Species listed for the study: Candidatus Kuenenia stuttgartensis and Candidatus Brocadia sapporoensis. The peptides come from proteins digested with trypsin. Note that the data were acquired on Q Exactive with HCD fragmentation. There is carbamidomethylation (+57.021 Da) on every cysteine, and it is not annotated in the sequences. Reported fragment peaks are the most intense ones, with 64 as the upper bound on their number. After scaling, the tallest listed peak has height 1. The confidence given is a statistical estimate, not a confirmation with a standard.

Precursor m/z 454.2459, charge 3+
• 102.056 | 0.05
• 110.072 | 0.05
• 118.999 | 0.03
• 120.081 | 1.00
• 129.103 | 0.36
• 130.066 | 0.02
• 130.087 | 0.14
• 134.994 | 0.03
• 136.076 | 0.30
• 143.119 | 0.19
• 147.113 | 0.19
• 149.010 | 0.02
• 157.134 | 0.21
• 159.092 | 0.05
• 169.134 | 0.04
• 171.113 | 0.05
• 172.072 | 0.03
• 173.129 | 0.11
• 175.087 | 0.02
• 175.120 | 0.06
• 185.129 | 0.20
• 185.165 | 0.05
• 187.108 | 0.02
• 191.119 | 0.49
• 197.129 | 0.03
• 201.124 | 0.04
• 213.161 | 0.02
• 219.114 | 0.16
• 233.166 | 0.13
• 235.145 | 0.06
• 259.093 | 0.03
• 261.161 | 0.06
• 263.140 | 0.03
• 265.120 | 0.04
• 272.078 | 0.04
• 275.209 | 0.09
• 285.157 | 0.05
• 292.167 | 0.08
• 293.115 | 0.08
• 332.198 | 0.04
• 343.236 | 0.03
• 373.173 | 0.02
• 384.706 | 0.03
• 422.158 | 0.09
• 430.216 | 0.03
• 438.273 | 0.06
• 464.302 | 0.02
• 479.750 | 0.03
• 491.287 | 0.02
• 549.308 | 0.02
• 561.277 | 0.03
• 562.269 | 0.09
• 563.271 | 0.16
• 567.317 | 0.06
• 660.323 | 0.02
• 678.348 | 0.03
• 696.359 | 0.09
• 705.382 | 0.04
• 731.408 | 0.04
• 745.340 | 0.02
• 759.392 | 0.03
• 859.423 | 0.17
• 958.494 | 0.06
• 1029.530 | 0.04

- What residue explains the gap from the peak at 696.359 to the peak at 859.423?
  The distance between the peaks is 163.064, which fits the residue mass of tyrosine (Y), 163.063.

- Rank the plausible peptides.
  AFLAVYEEYKK
How sure: 0.99
Lower-ranked matches: none close

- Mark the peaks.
  immonium E 102.056
immonium F 120.081
y1-H2O+ 129.103
y1-NH3+ 130.087
immonium Y 136.076
AV-CO internal 143.119
y1+ 147.113
LA-CO internal 157.134
AV internal 171.113
LA internal 185.129
a2+ 191.119
b2+ 219.114
FL-CO internal 233.166
VY-CO internal 235.145
EE internal 259.093
FL internal 261.161
VY internal 263.140
YE-CO internal 265.120
y2+ 275.209
YK internal 292.167
YE internal 293.115
b3+ 332.198
YEE internal 422.158
y6++ 430.216
y3+ 438.273
y7++ 479.750
y4-H2O+ 549.308
y4+ 567.317
y5-H2O+ 678.348
y5+ 696.359
y6+ 859.423
y7+ 958.494
y8+ 1029.530